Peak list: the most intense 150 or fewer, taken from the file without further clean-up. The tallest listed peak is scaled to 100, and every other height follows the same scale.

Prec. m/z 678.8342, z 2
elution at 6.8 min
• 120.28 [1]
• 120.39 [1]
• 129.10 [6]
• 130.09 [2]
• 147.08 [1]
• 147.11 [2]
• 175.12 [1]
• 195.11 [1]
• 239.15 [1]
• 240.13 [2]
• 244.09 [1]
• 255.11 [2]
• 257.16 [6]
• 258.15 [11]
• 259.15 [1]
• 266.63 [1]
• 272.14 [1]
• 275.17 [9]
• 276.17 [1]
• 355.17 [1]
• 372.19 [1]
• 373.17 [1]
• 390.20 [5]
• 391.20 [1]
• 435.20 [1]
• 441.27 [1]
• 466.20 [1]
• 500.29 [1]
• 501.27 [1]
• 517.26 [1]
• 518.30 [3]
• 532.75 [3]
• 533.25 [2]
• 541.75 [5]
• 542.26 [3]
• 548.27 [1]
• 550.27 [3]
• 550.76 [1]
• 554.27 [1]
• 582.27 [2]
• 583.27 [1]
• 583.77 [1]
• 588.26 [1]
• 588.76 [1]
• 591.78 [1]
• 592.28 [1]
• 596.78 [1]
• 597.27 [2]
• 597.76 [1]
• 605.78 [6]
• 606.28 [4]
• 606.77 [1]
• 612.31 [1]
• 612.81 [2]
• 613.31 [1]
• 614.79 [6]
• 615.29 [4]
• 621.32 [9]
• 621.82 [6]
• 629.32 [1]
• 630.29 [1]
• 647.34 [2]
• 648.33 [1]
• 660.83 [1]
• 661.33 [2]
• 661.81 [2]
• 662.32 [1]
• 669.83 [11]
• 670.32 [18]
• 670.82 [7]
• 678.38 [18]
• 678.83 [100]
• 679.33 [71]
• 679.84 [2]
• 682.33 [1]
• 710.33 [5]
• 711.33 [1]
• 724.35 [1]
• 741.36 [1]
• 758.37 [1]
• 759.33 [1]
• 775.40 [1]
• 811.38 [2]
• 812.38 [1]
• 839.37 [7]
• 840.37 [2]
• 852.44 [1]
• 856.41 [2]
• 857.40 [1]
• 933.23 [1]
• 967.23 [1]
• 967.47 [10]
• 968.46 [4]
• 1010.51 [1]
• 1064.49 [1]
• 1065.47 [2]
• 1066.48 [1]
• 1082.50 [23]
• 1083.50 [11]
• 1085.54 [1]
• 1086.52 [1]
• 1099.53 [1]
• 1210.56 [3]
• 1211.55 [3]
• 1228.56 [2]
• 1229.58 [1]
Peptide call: DRYFQEKDQK, 0.99
Modifications: none
Share of listed intensity explained: 85%
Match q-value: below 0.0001
Protein match: Inosine-5'-monophosphate dehydrogenase (guaB, A0A8S0VY11)
Organism: Acididesulfobacillus acetoxydans
Observed mass: 1355.654 Da
Order taken from the database: none
Peak annotations:
mz,ion
147.11,y1
275.17,y2
390.20,y3
518.30,y4
647.34,y5
775.40,y6
1085.54,y8
621.32,y9++
272.14,b2
435.20,b3
582.27,b4
710.33,b5
839.37,b6
967.47,b7
1082.50,b8
541.75,b8++
1210.56,b9
605.78,b9++
129.10,y1-H2O
130.09,y1-NH3
257.16,y2-H2O
258.15,y2-NH3
372.19,y3-H2O
373.17,y3-NH3
500.29,y4-H2O
501.27,y4-NH3
629.32,y5-H2O
758.37,y6-NH3
612.81,y9-NH3++
255.11,b2-NH3
1064.49,b8-H2O
1065.47,b8-NH3
532.75,b8-H2O++
596.78,b9-H2O++
597.27,b9-NH3++
554.27,a4
682.33,a5
811.38,a6
669.83,parent-H2O++
670.32,parent-NH3++
678.83,parent++
244.09,int. DQ
259.15,y2-NH3 isotope
276.17,y2 isotope
391.20,y3 isotope
533.25,b8-H2O++ isotope
542.26,b8++ isotope
583.27,b4 isotope
606.28,b9++ isotope
613.31,y9-NH3++ isotope
621.82,y9++ isotope
670.82,parent-NH3++ isotope
679.33,parent++ isotope
679.84,parent++ 2nd isotope
711.33,b5 isotope
812.38,a6 isotope
840.37,b6 isotope
1066.48,b8-NH3 isotope
1083.50,b8 isotope
1211.55,b9 isotope

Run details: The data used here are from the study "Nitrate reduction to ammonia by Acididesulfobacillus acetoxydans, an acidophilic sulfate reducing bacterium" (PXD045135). Sample origin: Acididesulfobacillus acetoxydans. Experimental condition: strain: DSM 29876; material: cells; medium: anoxic basal medium with glycerol and yeast extract; time: mid-exponential phase; treatment: nitrate as electron acceptor (20 mM nitrate). Digest: trypsin. The instrument was Orbitrap Exploris 480, and the fragmentation method was HCD.